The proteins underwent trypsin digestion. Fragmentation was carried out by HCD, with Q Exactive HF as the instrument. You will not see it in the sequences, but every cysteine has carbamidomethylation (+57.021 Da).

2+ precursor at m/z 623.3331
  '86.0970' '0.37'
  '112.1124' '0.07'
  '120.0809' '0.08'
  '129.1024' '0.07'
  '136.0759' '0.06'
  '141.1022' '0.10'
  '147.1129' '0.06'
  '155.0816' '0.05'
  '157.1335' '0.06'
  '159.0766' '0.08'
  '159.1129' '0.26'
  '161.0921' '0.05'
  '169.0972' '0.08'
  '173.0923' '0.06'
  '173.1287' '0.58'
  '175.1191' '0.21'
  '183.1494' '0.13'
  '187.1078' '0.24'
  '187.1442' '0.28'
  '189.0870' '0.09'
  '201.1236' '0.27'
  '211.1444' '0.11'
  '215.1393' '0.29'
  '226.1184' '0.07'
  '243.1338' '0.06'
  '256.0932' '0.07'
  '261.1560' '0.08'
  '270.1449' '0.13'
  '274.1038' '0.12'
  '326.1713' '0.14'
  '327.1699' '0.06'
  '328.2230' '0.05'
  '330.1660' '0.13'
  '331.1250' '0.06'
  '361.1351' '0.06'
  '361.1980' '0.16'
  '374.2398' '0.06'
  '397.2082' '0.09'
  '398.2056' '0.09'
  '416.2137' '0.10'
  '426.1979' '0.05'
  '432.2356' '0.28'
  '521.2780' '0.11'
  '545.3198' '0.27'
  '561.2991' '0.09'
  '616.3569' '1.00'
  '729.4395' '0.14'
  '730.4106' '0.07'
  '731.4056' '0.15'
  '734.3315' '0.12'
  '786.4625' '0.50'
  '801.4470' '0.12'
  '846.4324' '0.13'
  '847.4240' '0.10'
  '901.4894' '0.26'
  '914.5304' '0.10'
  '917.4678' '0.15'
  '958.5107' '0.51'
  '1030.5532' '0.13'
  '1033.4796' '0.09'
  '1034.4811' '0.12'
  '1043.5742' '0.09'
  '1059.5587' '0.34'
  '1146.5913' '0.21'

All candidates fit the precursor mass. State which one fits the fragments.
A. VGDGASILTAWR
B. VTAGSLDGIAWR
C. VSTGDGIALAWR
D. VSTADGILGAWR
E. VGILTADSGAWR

C fits best. Ion matches (b and y): 4 for A, 8 for B, 12 for C, 7 for D and 4 for E.

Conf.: secure, 99%
Assignments:
ion	m/z
Imm-L/I	86.0970
int(TG)	159.0766
a2	159.1129
int(ST-CO)	161.0921
b2-H2O	169.0972
y1	175.1191
b2	187.1078
int(ST)	189.0870
int(TGD-H2O)	256.0932
b3-H2O	270.1449
int(TGD)	274.1038
b4-H2O	327.1699
int(TGDG)	331.1250
int(STGD)	361.1351
y2	361.1980
y3	432.2356
y10-H2O^2	521.2780
y4	545.3198
y5	616.3569
y6	729.4395
y7	786.4625
y8	901.4894
y9	958.5107
y10	1059.5587
y11	1146.5913